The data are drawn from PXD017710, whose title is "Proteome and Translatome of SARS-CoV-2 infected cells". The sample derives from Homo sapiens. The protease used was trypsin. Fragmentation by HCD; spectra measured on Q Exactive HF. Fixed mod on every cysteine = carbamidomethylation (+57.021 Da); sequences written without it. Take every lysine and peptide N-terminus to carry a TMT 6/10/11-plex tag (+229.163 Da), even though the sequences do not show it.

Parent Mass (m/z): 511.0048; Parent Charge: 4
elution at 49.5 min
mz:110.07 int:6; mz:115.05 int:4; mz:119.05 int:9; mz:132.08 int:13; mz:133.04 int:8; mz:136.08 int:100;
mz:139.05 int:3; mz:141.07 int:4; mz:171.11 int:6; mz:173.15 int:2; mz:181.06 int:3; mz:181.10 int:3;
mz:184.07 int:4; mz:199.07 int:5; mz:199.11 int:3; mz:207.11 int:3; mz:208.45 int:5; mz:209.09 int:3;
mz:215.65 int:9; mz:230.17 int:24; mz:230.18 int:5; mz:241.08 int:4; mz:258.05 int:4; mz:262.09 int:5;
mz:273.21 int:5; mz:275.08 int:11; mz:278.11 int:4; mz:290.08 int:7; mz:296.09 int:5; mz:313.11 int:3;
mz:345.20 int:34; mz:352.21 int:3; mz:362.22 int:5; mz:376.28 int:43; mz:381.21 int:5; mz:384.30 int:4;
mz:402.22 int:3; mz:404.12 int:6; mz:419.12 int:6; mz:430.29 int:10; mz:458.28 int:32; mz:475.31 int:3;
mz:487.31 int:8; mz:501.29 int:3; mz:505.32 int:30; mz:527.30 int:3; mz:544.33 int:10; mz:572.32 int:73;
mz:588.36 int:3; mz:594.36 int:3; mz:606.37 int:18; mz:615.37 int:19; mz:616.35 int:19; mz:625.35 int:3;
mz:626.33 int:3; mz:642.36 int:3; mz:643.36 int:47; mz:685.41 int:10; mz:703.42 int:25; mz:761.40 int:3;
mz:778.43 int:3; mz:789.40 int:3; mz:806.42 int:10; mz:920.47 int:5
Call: DINAYNCEEPTEK
Confidence in the match: confident
Runners-up: none close
Mods: only the fixed ones | Elemental formula: C81[13C]8H139N19[15N]2O31S | Calculated mass: 2039.9876 Da | Share of listed intensity explained: 79% | Bonds covered: 10 of 12 | Source protein: Peroxiredoxin-6 (PRDX6, P30041) | Position in protein: 85-97 | Organism: Homo sapiens | Residues whose order the peaks leave open: C7-E9
Identified fragments: {"133.04": "imm C(cam)", "136.08": "imm Y", "171.11": "int PT-CO", "181.10": "int PT-H2O", "199.11": "int PT", "230.17": "whole tag", "262.09": "int CE-CO", "275.08": "int NC", "278.11": "int YN", "290.08": "int CE", "345.20": "b_1", "352.21": "y_4²⁺", "376.28": "y_1", "404.12": "int NCE", "419.12": "int CEE", "430.29": "a_2", "458.28": "b_2", "487.31": "y_2-H2O", "505.32": "y_2", "544.33": "a_3", "572.32": "b_3", "588.36": "y_3-H2O", "606.37": "y_3", "615.37": "a_4", "625.35": "b_4-H2O", "626.33": "b_4-NH3", "643.36": "b_4", "685.41": "y_4-H2O", "703.42": "y_4", "778.43": "a_5", "789.40": "b_5-NH3", "806.42": "b_5", "920.47": "b_6"}